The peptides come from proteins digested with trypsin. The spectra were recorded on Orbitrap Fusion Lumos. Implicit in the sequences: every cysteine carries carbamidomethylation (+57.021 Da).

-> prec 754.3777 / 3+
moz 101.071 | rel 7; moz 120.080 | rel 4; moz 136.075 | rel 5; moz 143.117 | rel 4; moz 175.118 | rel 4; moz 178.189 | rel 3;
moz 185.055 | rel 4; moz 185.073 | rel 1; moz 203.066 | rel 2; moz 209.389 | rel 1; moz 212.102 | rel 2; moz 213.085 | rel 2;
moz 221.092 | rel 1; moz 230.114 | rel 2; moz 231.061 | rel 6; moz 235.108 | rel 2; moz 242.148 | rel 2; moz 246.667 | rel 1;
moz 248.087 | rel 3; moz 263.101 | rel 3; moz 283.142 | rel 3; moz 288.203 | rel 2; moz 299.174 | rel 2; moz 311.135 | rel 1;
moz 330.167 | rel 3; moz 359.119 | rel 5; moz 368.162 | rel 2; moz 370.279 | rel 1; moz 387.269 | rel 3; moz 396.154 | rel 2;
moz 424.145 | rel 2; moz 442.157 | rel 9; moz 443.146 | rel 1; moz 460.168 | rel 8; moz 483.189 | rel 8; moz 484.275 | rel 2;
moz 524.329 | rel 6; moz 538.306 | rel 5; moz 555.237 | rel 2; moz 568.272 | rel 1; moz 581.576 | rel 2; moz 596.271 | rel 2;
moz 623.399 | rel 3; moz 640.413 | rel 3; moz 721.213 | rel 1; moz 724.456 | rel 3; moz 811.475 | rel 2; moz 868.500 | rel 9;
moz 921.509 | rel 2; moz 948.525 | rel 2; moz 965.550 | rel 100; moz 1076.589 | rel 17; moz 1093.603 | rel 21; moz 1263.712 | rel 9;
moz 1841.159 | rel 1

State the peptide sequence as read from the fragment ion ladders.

A neutral mass of 2260.111 Da follows from the precursor at m/z 754.3777 with charge 3+.

y-ion ladder, read starting at the C-terminus, from H2O plus a proton (19.018):
y1 175.118: +156.100 = R
y2 288.203: +113.085 = L/I
y3 387.269: +99.066 = V
y4 524.329: +137.060 = H
y5 623.399: +99.070 = V
y6 724.456: +101.057 = T
y7 811.475: +87.019 = S
y8 868.500: +57.025 = G
y9 965.550: +97.050 = P
y10 1093.603: +128.053 = Q
y12 1263.712: +170.109 = a gap (could be A + V, or G + L/I, in either order)
MH+ - last y ion: 997.41 = an open gap

b series (read from the N-terminus; start 1.007, a proton):
b2 231.061: +230.054 = possibly D + D
b3 359.119: +128.058 = Q
b4 460.168: +101.049 = T

Across the two ladders, b 460.168 to the complement of y 1263.712: 538.25 = an open gap

Reading, N- to C-terminus: <gap 230.054>QT<gap 538.25><gap 170.109>QPGSTVHVLR (unresolved stretches are given as masses). Mass does not tell L from I, so L stands for either.

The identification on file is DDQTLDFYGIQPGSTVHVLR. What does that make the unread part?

230.054 = DD (calculated 230.054)
538.25 = LDFY (calculated 538.243)
170.109 = GI (calculated 170.106)
The peptide's calculated mass is 2260.112 Da.

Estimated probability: 99%
Ions assigned:
101.071: imm(Q)
120.080: imm(F)
136.075: imm(Y)
175.118: y1
203.066: a2
212.102: internal-QT-H2O
221.092: internal-YG
230.114: internal-QT
231.061: b2
235.108: internal-DF-CO
242.148: internal-IQ
263.101: internal-DF
283.142: internal-QPG
288.203: y2
330.167: internal-TLD
359.119: b3
368.162: internal-FYG
387.269: y3
442.157: b4-H2O
443.146: b4-NH3
460.168: b4
483.189: internal-DFYG
524.329: y4
538.306: y10-H2O^2
555.237: b5-H2O
623.399: y5
724.456: y6
811.475: y7
868.500: y8
948.525: y9-NH3
965.550: y9
1076.589: y10-NH3
1093.603: y10
1263.712: y12